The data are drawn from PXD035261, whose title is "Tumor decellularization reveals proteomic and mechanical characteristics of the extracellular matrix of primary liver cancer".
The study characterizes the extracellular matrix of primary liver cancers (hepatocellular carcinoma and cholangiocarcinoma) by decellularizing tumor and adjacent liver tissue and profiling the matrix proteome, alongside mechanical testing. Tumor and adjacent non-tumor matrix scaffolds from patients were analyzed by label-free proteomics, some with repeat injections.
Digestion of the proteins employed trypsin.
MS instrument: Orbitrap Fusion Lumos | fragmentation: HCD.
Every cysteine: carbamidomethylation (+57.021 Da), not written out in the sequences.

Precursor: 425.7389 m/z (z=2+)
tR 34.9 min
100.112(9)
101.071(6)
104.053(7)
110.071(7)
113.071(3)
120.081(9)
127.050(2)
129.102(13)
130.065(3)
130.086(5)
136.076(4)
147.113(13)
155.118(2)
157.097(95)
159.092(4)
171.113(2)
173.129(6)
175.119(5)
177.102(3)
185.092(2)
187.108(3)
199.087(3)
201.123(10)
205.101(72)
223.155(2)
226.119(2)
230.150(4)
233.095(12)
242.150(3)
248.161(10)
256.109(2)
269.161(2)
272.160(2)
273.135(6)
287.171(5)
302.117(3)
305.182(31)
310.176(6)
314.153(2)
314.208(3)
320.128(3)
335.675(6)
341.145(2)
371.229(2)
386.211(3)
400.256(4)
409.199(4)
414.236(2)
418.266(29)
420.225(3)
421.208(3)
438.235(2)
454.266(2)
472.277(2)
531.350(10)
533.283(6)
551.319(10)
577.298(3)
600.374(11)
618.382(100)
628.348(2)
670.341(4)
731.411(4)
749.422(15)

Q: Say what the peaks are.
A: 104.053 imm(M), 129.102 y1-18, 130.086 y1-17, 147.113 y1, 171.113 int. LG, 201.123 y4-17^2, 205.101 a2, 230.150 y2-18, 233.095 b2, 248.161 y2, 272.160 int. LGT, 287.171 y3-18, 302.117 b3-18, 305.182 y3, 314.208 int. SLL, 320.128 b3, 371.229 int. SLLG, 400.256 y4-18, 418.266 y4, 531.350 y5, 600.374 y6-18, 618.382 y6, 731.411 y7-18, 749.422 y7

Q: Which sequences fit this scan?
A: TMSLLGTK (0.99)